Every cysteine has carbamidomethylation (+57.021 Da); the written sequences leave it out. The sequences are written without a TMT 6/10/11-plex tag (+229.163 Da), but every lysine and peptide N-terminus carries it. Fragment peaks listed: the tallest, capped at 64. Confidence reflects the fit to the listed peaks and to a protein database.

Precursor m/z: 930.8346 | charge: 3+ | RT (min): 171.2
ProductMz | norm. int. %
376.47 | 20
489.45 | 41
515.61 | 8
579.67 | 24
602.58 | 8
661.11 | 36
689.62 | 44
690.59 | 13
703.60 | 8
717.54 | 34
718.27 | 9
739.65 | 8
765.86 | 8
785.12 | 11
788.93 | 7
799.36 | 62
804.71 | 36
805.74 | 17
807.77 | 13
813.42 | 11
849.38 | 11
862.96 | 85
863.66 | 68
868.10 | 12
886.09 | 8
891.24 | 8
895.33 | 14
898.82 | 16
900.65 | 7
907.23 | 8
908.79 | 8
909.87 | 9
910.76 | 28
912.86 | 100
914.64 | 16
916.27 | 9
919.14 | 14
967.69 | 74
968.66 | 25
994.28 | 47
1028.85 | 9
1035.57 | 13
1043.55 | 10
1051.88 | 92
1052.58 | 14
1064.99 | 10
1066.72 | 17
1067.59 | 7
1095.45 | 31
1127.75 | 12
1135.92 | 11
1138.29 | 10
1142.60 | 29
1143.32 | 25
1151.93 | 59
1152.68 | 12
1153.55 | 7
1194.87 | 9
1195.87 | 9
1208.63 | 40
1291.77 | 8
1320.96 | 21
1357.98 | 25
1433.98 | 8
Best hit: CRAPEVSQYIYQVYDSILK
How sure: 0.99
Modified residues: only the fixed ones | Protein match: AP-2 complex subunit beta (Ap2b1, Q9DBG3) | Position in protein: 918-936 | Organism: Mus musculus | Stretches of unproven order: C1-S7
Ions assigned: 376.47 [y1]; 489.45 [y2]; 515.61 [b7(2+)]; 579.67 [b8(2+)]; 602.58 [y3]; 661.11 [b9(2+)]; 689.62 [y4]; 690.59 [y4 13C]; 717.54 [b10(2+)]; 799.36 [b11(2+)]; 804.71 [y5]; 805.74 [y5 13C]; 862.96 [b12(2+)]; 912.86 [b13(2+)]; 914.64 [a6]; 916.27 [y13-H2O(2+)]; 967.69 [y6]; 968.66 [y6 13C]; 994.28 [b14(2+)]; 1051.88 [b15(2+)]; 1066.72 [y7]; 1067.59 [y7 13C]; 1095.45 [b16(2+)]; 1151.93 [b17(2+)]; 1194.87 [y8]; 1320.96 [b9]; 1357.98 [y9]; 1433.98 [b10]

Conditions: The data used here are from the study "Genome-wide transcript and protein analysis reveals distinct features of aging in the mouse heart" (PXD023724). The sample derives from Mus musculus. Whole hearts lysed in SDS buffer, reduced/alkylated, methanol/chloroform precipitated, Lys-C/trypsin digested, TMT 10-plex labelled, basic reversed-phase fractionated into 24 fractions, LC-MS/MS on Orbitrap Fusion. The enzyme used for digestion was trypsin. MS2 spectra: CID, acquired on Orbitrap Fusion. Expect fragment mass errors of up to 0.5 m/z.